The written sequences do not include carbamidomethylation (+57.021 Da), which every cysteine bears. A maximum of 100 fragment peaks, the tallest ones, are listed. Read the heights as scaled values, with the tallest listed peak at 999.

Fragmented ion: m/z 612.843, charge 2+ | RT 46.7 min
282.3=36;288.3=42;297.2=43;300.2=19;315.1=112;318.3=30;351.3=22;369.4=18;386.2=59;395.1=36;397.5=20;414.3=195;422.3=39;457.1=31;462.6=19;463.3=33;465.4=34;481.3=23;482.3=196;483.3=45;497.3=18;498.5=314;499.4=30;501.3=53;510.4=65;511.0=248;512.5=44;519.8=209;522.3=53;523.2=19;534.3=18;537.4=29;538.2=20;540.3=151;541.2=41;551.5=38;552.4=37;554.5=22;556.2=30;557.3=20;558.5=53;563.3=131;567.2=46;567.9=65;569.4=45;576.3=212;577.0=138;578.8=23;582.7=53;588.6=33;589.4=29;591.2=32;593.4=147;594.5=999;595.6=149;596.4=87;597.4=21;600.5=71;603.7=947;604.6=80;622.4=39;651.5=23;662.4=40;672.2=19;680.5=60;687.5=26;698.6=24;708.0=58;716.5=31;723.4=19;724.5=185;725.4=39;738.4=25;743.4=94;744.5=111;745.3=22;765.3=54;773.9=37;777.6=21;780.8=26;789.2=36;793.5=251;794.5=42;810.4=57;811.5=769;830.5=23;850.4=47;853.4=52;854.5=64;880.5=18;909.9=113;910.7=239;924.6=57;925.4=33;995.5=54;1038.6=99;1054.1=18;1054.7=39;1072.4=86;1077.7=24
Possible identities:
* VSQVSLESLEK(+6) | 99%
Modified residues: a heavy SILAC label on K11
Elemental formula: C46[13C]6H91N13O20
Monoisotopic mass: 1223.6705 Da
Share of listed intensity explained: 45%
Backbone bonds with an ion: 8 of 10
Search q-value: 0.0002
From protein: Nestin (Nes, Q6P5H2)
Organism: Mus musculus
Residues the ladder does not order: L6-E7, E10-K11
Assignments: 282.3: y(2), 297.2: b(3)-H2O, 315.1: b(3), 386.2: a(4), 414.3: b(4), 482.3: y(4), 501.3: b(5), 511.0: y(9)-H2O++, 519.8: y(9)++, 563.3: y(10)++, 593.4: y(5)-H2O, 603.7: prec-H2O++, 724.5: y(6), 743.4: b(7), 793.5: y(7)-H2O, 811.5: y(7), 830.5: b(8), 910.7: y(8), 1038.6: y(9)

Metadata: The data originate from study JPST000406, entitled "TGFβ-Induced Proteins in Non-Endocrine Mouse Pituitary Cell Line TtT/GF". The sample originates from Mus musculus. Conditions of this sample: strain: TtT/GF; material: cultured cells; silac mix: vehicle (light) and SB431542 TGFβ receptor I inhibitor (heavy); fraction: fraction 4. The protease used was trypsin. Instrument of acquisition: LTQ Orbitrap. Fragment masses are of low resolution, good to about 0.5 m/z.